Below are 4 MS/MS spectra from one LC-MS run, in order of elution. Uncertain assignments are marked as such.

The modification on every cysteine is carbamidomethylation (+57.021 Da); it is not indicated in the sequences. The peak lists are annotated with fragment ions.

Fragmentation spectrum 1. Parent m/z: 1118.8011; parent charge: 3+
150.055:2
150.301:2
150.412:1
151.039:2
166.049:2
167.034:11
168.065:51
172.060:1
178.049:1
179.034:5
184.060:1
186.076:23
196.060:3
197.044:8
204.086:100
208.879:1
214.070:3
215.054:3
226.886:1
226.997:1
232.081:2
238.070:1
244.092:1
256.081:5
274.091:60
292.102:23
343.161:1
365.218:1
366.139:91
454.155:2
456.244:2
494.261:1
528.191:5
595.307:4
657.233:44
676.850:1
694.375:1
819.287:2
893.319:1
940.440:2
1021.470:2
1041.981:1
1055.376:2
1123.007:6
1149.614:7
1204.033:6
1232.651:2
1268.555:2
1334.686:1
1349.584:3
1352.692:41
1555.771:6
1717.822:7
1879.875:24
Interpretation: unassigned

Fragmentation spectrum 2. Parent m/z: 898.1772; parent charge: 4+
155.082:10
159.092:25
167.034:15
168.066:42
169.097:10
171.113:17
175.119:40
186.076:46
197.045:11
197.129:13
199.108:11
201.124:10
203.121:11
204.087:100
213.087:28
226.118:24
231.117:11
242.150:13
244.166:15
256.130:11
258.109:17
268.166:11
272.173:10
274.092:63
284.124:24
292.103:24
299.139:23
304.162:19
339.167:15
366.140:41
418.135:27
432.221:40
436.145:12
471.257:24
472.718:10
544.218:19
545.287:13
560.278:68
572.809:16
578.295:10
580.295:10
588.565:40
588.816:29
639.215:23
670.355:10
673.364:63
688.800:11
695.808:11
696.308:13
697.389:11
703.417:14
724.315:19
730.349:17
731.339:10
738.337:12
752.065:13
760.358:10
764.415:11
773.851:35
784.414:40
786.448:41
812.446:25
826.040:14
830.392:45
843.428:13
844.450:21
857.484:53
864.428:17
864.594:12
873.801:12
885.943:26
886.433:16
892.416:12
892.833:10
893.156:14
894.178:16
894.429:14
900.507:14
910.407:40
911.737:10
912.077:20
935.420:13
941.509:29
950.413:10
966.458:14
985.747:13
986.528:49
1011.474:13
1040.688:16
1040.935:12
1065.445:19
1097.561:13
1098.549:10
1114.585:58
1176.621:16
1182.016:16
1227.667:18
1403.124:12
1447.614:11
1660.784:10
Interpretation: no confident match

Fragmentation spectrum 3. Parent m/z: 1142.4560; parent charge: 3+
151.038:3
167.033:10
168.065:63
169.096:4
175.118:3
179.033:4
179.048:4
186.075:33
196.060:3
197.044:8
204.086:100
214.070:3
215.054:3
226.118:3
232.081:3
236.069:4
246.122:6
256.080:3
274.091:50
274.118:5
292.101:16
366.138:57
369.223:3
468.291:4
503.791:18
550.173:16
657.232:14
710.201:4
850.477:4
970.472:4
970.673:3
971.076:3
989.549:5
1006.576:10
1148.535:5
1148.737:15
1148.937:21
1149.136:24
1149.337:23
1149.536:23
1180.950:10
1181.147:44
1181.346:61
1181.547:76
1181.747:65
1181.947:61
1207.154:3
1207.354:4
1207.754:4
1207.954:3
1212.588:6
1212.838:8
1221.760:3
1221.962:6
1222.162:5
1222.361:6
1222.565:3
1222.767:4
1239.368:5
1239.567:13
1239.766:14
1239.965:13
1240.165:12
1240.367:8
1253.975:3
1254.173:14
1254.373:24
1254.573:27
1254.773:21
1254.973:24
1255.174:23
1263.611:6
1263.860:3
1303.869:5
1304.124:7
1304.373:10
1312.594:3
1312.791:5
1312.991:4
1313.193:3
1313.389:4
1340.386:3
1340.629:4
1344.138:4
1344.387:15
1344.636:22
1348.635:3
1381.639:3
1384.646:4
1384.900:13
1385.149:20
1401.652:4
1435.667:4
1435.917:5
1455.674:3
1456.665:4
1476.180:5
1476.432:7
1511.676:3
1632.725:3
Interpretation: unknown

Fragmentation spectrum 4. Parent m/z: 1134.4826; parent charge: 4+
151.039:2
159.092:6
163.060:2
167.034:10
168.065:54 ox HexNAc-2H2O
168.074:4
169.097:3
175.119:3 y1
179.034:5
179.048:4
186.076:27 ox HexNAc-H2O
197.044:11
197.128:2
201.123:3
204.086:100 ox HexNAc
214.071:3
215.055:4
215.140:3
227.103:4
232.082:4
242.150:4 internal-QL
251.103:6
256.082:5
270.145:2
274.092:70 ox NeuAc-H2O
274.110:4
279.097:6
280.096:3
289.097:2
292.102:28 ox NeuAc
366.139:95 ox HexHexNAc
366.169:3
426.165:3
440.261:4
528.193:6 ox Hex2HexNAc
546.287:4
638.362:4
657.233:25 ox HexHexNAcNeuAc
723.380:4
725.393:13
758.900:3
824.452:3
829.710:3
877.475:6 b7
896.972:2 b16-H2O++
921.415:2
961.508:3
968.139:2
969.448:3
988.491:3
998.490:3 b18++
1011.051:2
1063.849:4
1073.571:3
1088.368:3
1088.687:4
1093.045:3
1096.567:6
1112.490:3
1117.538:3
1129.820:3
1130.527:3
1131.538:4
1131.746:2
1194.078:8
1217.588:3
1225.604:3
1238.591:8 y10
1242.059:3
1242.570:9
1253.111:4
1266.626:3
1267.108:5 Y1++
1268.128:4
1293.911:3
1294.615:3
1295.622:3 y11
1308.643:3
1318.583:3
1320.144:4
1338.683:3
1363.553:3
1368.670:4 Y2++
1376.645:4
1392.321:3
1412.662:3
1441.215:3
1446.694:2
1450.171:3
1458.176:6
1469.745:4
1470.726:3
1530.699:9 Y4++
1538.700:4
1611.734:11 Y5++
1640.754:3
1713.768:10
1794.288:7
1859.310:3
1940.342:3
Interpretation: FTQLCVKGTGDIFKQSN[+2204.7724]ACR (confidence 0.90)
Modifications: an N-glycan of composition HexNAc4Hex5NeuAc2 on N17 | Molecular formula: C183H296N36O92S2 | Error: -0.4 ppm | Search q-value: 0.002 | Residues the ladder does not order: F1-K7, G8-T9, D11-A18

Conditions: Enzyme: trypsin. Fragmentation used: HCD.